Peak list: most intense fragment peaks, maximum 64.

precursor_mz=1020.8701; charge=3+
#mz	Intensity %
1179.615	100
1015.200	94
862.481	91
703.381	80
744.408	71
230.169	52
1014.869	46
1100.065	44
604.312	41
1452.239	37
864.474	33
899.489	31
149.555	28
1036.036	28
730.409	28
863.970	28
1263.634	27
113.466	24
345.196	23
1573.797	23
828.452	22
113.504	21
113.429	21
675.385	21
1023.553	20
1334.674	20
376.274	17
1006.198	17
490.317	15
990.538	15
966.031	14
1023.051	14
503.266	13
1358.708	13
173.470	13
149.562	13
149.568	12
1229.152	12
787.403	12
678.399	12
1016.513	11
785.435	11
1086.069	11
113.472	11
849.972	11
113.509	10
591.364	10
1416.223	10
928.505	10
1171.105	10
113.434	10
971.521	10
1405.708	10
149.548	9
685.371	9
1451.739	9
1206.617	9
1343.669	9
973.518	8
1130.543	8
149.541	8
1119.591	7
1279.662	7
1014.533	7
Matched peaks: 376.274 = y(1) +K[+229.1629], 490.317 = y(2) +N, 591.364 = y(3) +T, 678.399 = y(4) +S, 862.481 = y(6) +PS, 990.538 = y(7) +Q, 1119.591 = y(8) +E, 1206.617 = y(9) +S, 1263.634 = y(10) +G, 1334.674 = y(11) +A, 1405.708 = y(12) +A, 1573.797 = y(14) +PA, 787.403 = y(14)(2+), 966.031 = y(15)(2+) +K[+229.1629], 1023.051 = y(16)(2+) +N, 1179.615 = y(19)(2+) +PSE, 1229.152 = y(20)(2+) +V, 1279.662 = y(21)(2+) +T, 1358.708 = y(23)(2+) +GT, 345.196 = b(1) +[+229.1629]-D, 503.266 = b(3) +GT, 604.312 = b(4) +T, 703.381 = b(5) +V, 1016.513 = b(8) +PSE, 1130.543 = b(9) +N, 744.408 = b(10)(2+) +K[+229.1629], 828.452 = b(12)(2+) +PA, 863.970 = b(13)(2+) +A, 899.489 = b(14)(2+) +A, 971.521 = b(16)(2+) +GS, 1036.036 = b(17)(2+) +E, 1100.065 = b(18)(2+) +Q, 973.518 = y(7)-NH3, 1014.533 = y(16)-NH3(2+), 1171.105 = y(19)-NH3(2+), 685.371 = b(5)-H2O, 675.385 = a(5), 1014.869 = prec-H2O(3+), 1015.200 = prec-NH3(3+), 785.435 = internal PSENK[+229.1629], 230.169 = cleaved tag, 864.474 = b(13)(2+) M+1, 1023.553 = y(16)(2+) M+1
Candidate: [+229.1629]-DGTTVPSENK[+229.1629]PAAAGSEQPSSTNK[+229.1629] (prob. 99%)
Elemental formula: C120[13C]12H217N32[15N]3O47
Cleavages seen: 18 of 23
Protein: Alpha-1,2-mannosyltransferase-like protein (CTHT_0037130, G0S7Q1)
Residues: 46-69
Residues whose order the peaks leave open: G2-T3, P6-E8, P11-A12, P19-S20

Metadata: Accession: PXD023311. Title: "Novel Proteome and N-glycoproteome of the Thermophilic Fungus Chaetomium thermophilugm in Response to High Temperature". Sample organism: Thermochaetoides thermophila. Peptides were produced with trypsin as the protease. MS instrument: Q Exactive Plus | fragmentation: HCD.